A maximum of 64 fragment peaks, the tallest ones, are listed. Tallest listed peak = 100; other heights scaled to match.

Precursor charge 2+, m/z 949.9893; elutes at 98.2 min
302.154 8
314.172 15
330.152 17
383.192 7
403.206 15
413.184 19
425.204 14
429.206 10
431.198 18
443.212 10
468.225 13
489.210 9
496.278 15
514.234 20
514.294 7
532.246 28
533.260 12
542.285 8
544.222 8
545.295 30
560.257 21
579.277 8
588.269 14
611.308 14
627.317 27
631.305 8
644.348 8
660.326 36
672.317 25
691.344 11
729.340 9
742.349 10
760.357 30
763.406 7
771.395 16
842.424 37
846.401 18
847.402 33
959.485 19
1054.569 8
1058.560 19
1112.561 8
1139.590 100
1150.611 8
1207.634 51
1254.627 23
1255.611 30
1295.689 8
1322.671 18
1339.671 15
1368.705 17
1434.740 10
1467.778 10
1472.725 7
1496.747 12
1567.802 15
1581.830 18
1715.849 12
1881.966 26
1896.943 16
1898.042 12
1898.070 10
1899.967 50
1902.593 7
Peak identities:
- y10, 1139.590
- y7, 842.424
- b7, 760.357
- b5, 532.246
- b6-H2O, 627.317
- y5, 672.317
- y11, 1254.627
- b5-H2O, 514.234
- y6, 771.395
- y14, 1567.802
- int(IAE), 314.172
- b4, 403.206
- y3, 468.225
- y13, 1496.747
- b7-H2O, 742.349
Best hit: MSIAELDPSIAVGFFC(pam)K
Posterior probability: 90%
Elemental formula: C86H135N19O25S2
Precursor mass error: +17.0 ppm
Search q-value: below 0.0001
Species: Homo sapiens
Neutral mass: 1897.964 Da
Order taken from the database: M1-I3, P8-I10, G13-F14, F15-K17

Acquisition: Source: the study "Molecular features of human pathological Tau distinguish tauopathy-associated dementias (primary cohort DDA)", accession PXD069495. Sample from Homo sapiens. Proteolysis was carried out with trypsin. Data were collected on timsTOF Pro.